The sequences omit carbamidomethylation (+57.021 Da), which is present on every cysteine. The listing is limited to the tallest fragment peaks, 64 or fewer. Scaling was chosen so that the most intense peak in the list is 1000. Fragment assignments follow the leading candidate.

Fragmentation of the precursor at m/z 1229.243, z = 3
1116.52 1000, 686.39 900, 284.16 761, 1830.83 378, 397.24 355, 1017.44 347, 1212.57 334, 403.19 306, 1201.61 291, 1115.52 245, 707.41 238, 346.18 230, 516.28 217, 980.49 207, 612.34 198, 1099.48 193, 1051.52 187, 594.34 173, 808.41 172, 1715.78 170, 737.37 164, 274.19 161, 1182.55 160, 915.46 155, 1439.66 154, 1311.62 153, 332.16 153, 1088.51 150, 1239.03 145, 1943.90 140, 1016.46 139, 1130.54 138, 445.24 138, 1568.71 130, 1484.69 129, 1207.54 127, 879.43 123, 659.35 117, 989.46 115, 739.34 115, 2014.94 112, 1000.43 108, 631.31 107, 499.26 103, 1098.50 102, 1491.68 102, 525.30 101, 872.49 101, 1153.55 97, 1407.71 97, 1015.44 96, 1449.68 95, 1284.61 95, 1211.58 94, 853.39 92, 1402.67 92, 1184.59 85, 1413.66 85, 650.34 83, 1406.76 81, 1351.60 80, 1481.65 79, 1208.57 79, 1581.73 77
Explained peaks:
- 274.19: y(2)
- 686.39: y(6)
- 915.46: y(8)
- 1153.55: y(10)
- 1284.61: y(11)
- 1413.66: y(12)
- 1484.69: y(13)
- 1830.83: y(16)
- 1239.03: y(22)²⁺
- 284.16: b(3)
- 397.24: b(4)
- 525.30: b(5)
- 612.34: b(6)
- 872.49: b(8)
- 594.34: b(6)-H2O
- 707.41: b(7)-H2O
- 1491.68: b(27)-H2O²⁺
Rank 1: (+42.01)-VAAIQSIFISHPTGEMMQAM(+15.99)AEMTHNDPSVEVR - 25% or (+42.01)-VAAIQSIFISHPTGEMM(+15.99)QAMAEMTHNDPSVEVR - 10% or (+42.01)-VAAIQSIFISHPTGEM(+15.99)MQAMAEMTHNDPSVEVR - 5%

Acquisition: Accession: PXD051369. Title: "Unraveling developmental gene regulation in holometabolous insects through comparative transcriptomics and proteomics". The sample under study is from Bombyx mori. Sample details: material: whole animal; time: egg, freshly laid (white); stage: egg. Peptides were produced with trypsin as the protease. The spectra come from Orbitrap Exploris 480, and fragmentation was by HCD.